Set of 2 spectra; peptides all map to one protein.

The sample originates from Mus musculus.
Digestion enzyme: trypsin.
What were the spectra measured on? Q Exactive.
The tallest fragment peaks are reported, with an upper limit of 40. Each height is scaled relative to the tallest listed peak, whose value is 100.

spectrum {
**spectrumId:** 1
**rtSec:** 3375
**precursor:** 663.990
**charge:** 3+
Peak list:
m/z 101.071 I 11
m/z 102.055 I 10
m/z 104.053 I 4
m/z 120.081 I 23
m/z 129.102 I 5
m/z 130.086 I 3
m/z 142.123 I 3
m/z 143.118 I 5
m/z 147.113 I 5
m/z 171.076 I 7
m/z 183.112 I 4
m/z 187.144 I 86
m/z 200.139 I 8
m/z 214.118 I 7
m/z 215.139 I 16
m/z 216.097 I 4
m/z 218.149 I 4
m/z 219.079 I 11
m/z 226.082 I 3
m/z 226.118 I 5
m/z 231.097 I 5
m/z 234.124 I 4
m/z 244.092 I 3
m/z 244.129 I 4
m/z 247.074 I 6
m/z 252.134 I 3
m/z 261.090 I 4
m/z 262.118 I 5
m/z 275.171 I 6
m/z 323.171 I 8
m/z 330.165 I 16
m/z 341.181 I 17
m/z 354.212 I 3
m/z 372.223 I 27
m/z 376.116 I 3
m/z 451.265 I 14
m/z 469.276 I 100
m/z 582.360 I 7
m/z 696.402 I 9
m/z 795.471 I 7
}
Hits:
1. TLDMENFNTEVNIPPGAK | 99%
Annotated peaks: [(147.113, "y_1"), (218.149, "y_2"), (275.171, "y_3"), (372.223, "y_4"), (469.276, "y_5"), (582.360, "y_6"), (696.402, "y_7"), (795.471, "y_8"), (215.139, "b_2"), (330.165, "b_3"), (129.102, "y_1-H2O"), (130.086, "y_1-NH3"), (200.139, "y_2-H2O"), (354.212, "y_4-H2O"), (187.144, "a_2"), (214.118, "internal VN"), (216.097, "internal NT"), (219.079, "internal DM-CO"), (226.082, "internal EN-H2O"), (226.118, "internal PGA"), (231.097, "internal TE"), (234.124, "internal NF-CO"), (244.092, "internal EN"), (247.074, "internal DM"), (252.134, "internal PPG"), (261.090, "internal ME"), (262.118, "internal NF"), (323.171, "internal PPGA"), (376.116, "internal DME"), (102.055, "imm(E)"), (104.053, "imm(M)"), (120.081, "imm(F)")]

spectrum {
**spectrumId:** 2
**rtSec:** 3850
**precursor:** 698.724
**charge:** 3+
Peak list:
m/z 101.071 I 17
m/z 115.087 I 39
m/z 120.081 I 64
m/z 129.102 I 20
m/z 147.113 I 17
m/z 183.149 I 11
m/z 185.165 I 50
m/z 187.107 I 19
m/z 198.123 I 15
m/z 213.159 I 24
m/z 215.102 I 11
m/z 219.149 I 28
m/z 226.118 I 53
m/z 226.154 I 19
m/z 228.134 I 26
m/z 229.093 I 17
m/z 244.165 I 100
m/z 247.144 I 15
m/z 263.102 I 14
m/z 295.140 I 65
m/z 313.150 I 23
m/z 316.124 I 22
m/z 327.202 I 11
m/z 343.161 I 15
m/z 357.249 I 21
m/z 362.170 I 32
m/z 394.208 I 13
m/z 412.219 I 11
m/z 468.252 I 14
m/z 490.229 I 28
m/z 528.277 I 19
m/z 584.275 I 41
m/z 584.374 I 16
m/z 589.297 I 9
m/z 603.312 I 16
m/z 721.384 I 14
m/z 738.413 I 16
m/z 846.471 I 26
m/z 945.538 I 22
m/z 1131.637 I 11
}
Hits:
1. LVNNSPLPQSVVFDVQIPK | 99%
Annotated peaks: [(147.113, "y_1"), (244.165, "y_2"), (357.249, "y_3"), (584.374, "y_5"), (846.471, "y_7"), (945.538, "y_8"), (1131.637, "y_10"), (213.159, "b_2"), (327.202, "b_3"), (528.277, "b_5"), (738.413, "b_7"), (129.102, "y_1-H2O"), (226.154, "y_2-H2O"), (721.384, "b_7-NH3"), (185.165, "a_2"), (187.107, "internal SV"), (198.123, "internal PQ-CO"), (215.102, "internal DV"), (219.149, "internal VF-CO"), (226.118, "internal PQ"), (228.134, "internal VQ"), (229.093, "internal NN"), (247.144, "internal VF"), (263.102, "internal FD"), (295.140, "internal PQS-H2O"), (313.150, "internal PQS"), (316.124, "internal NNS"), (343.161, "internal DVQ"), (362.170, "internal VFD"), (412.219, "internal NSPL"), (490.229, "internal FDVQ"), (101.071, "imm(Q)"), (120.081, "imm(F)")]

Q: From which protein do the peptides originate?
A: Inter-alpha-trypsin inhibitor heavy chain H2 (Itih2, Q61703).

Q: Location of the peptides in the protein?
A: LVNNSPLPQSVVFDVQIPK (94-112), TLDMENFNTEVNIPPGAK (159-176).

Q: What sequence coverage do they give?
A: Coverage 4% (37/946 residues).